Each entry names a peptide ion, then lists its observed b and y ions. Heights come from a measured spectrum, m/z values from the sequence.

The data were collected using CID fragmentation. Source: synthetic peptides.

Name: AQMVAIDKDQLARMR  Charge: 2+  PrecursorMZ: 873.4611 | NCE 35
  Mz=306.159; intensity=3; label=y2
  Mz=331.143; intensity=7; label=b3
  Mz=430.212; intensity=5; label=b4
  Mz=445.237; intensity=3; label=y7(2+)
  Mz=501.249; intensity=8; label=b5
  Mz=509.285; intensity=43; label=y8(2+)
  Mz=533.298; intensity=2; label=y4
  Mz=566.798; intensity=4; label=y9(2+)
  Mz=614.333; intensity=9; label=b6
  Mz=623.340; intensity=2; label=y10(2+)
  Mz=642.834; intensity=2; label=b12(2+)
  Mz=646.382; intensity=3; label=y5
  Mz=658.859; intensity=7; label=y11(2+)
  Mz=708.393; intensity=5; label=y12(2+)
  Mz=720.885; intensity=2; label=b13(2+)
  Mz=729.360; intensity=10; label=b7
  Mz=773.913; intensity=8; label=y13(2+)
  Mz=774.440; intensity=100; label=y6
  Mz=786.405; intensity=3; label=b14(2+)
  Mz=837.943; intensity=3; label=y14(2+)
  Mz=857.455; intensity=3; label=b8
  Mz=889.467; intensity=5; label=y7
  Mz=972.482; intensity=75; label=b9
  Mz=1017.562; intensity=58; label=y8
  Mz=1100.541; intensity=2; label=b10
  Mz=1132.589; intensity=5; label=y9
  Mz=1245.673; intensity=2; label=y10
  Mz=1316.710; intensity=2; label=y11
  Mz=1440.763; intensity=4; label=b13
  Mz=1571.803; intensity=8; label=b14

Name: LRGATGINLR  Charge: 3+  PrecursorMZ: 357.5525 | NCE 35
  Mz=175.119; intensity=5; label=y1
  Mz=250.153; intensity=6; label=b5(2+)
  Mz=258.169; intensity=11; label=y4(2+)
  Mz=270.192; intensity=10; label=b2
  Mz=278.664; intensity=6; label=b6(2+)
  Mz=286.679; intensity=11; label=y5(2+)
  Mz=288.203; intensity=12; label=y2
  Mz=335.206; intensity=31; label=b7(2+)
  Mz=337.203; intensity=11; label=y6(2+)
  Mz=392.227; intensity=8; label=b8(2+)
  Mz=398.251; intensity=3; label=b4
  Mz=401.233; intensity=2; label=y8(2+)
  Mz=402.246; intensity=100; label=y3
  Mz=448.769; intensity=1; label=b9(2+)
  Mz=499.299; intensity=11; label=b5
  Mz=515.330; intensity=6; label=y4
  Mz=556.320; intensity=26; label=b6
  Mz=572.352; intensity=7; label=y5
  Mz=669.404; intensity=5; label=b7

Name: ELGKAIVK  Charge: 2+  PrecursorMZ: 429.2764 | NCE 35
  Mz=147.113; intensity=33; label=y1
  Mz=214.629; intensity=2; label=b4(2+)
  Mz=215.655; intensity=49; label=y4(2+)
  Mz=243.134; intensity=17; label=b2
  Mz=246.181; intensity=24; label=y2
  Mz=279.702; intensity=3; label=y5(2+)
  Mz=300.155; intensity=3; label=b3
  Mz=306.689; intensity=2; label=b6(2+)
  Mz=308.213; intensity=20; label=y6(2+)
  Mz=356.224; intensity=5; label=b7(2+)
  Mz=359.265; intensity=11; label=y3
  Mz=364.755; intensity=70; label=y7(2+)
  Mz=499.287; intensity=7; label=b5
  Mz=558.397; intensity=10; label=y5
  Mz=612.372; intensity=9; label=b6
  Mz=615.419; intensity=100; label=y6
  Mz=711.440; intensity=27; label=b7
  Mz=728.503; intensity=2; label=y7

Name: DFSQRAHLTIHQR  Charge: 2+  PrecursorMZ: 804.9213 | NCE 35
  Mz=303.178; intensity=2; label=y2
  Mz=440.236; intensity=2; label=y3
  Mz=553.320; intensity=1; label=y4
  Mz=630.358; intensity=3; label=y10(2+)
  Mz=634.294; intensity=4; label=b5
  Mz=654.368; intensity=9; label=y5
  Mz=673.874; intensity=3; label=y11(2+)
  Mz=705.331; intensity=3; label=b6
  Mz=717.865; intensity=6; label=b12(2+)
  Mz=747.408; intensity=100; label=y12(2+)
  Mz=767.452; intensity=4; label=y6
  Mz=842.390; intensity=2; label=b7
  Mz=904.511; intensity=5; label=y7
  Mz=955.474; intensity=1; label=b8
  Mz=975.548; intensity=7; label=y8
  Mz=1169.606; intensity=4; label=b10
  Mz=1306.665; intensity=2; label=b11
  Mz=1434.724; intensity=5; label=b12

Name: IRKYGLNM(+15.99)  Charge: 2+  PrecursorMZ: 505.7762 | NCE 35
  Mz=166.053; intensity=70; label=y1
  Mz=270.192; intensity=10; label=b2
  Mz=280.096; intensity=30; label=y2
  Mz=366.232; intensity=30; label=b6(2+)
  Mz=398.287; intensity=20; label=b3
  Mz=423.253; intensity=60; label=b7(2+)
  Mz=449.234; intensity=10; label=y7(2+)
  Mz=450.202; intensity=10; label=y4
  Mz=561.351; intensity=30; label=b4
  Mz=613.265; intensity=10; label=y5
  Mz=618.372; intensity=10; label=b5
  Mz=731.456; intensity=70; label=b6
  Mz=741.360; intensity=20; label=y6
  Mz=845.499; intensity=100; label=b7

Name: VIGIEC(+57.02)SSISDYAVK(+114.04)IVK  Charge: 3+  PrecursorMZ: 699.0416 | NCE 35
  Mz=213.160; intensity=5; label=b2
  Mz=246.181; intensity=2; label=y2
  Mz=270.181; intensity=4; label=b3
  Mz=359.265; intensity=3; label=y3
  Mz=383.265; intensity=4; label=b4
  Mz=467.790; intensity=3; label=y7(2+)
  Mz=512.308; intensity=3; label=b5
  Mz=525.303; intensity=2; label=y8(2+)
  Mz=568.819; intensity=5; label=y9(2+)
  Mz=601.403; intensity=8; label=y4
  Mz=625.361; intensity=4; label=y10(2+)
  Mz=668.877; intensity=4; label=y11(2+)
  Mz=672.339; intensity=4; label=b6
  Mz=712.393; intensity=3; label=y12(2+)
  Mz=771.509; intensity=7; label=y6
  Mz=792.409; intensity=9; label=y13(2+)
  Mz=846.403; intensity=2; label=b8
  Mz=856.930; intensity=25; label=y14(2+)
  Mz=868.930; intensity=4; label=b15(2+)
  Mz=913.472; intensity=10; label=y15(2+)
  Mz=925.472; intensity=3; label=b16(2+)
  Mz=934.572; intensity=6; label=y7
  Mz=941.983; intensity=100; label=y16(2+)
  Mz=959.487; intensity=2; label=b9
  Mz=975.006; intensity=2; label=b17(2+)
  Mz=998.525; intensity=6; label=y17(2+)
  Mz=1049.599; intensity=2; label=y8
  Mz=1136.631; intensity=5; label=y9
  Mz=1161.546; intensity=3; label=b11
  Mz=1249.715; intensity=1; label=y10
  Mz=1395.646; intensity=1; label=b13
  Mz=1494.714; intensity=1; label=b14

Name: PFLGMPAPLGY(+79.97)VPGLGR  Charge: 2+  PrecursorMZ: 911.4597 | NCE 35
  Mz=358.213; intensity=3; label=b3
  Mz=415.234; intensity=6; label=b4
  Mz=499.299; intensity=23; label=y5
  Mz=546.274; intensity=20; label=b5
  Mz=554.781; intensity=5; label=y10(2+)
  Mz=590.300; intensity=1; label=y11(2+)
  Mz=598.367; intensity=5; label=y6
  Mz=638.826; intensity=12; label=y12(2+)
  Mz=643.327; intensity=2; label=b6
  Mz=704.346; intensity=4; label=y13(2+)
  Mz=714.364; intensity=14; label=b7
  Mz=732.857; intensity=4; label=y14(2+)
  Mz=789.399; intensity=8; label=y15(2+)
  Mz=811.417; intensity=1; label=b8
  Mz=841.397; intensity=2; label=y7
  Mz=862.933; intensity=6; label=y16(2+)
  Mz=898.418; intensity=10; label=y8
  Mz=924.501; intensity=3; label=b9
  Mz=1011.502; intensity=2; label=y9
  Mz=1108.555; intensity=37; label=y10
  Mz=1179.592; intensity=5; label=y11
  Mz=1224.552; intensity=4; label=b11
  Mz=1276.645; intensity=100; label=y12
  Mz=1323.621; intensity=22; label=b12
  Mz=1407.685; intensity=3; label=y13
  Mz=1464.707; intensity=8; label=y14
  Mz=1477.695; intensity=1; label=b14
  Mz=1577.791; intensity=2; label=y15
  Mz=1590.779; intensity=4; label=b15
  Mz=1647.800; intensity=1; label=b16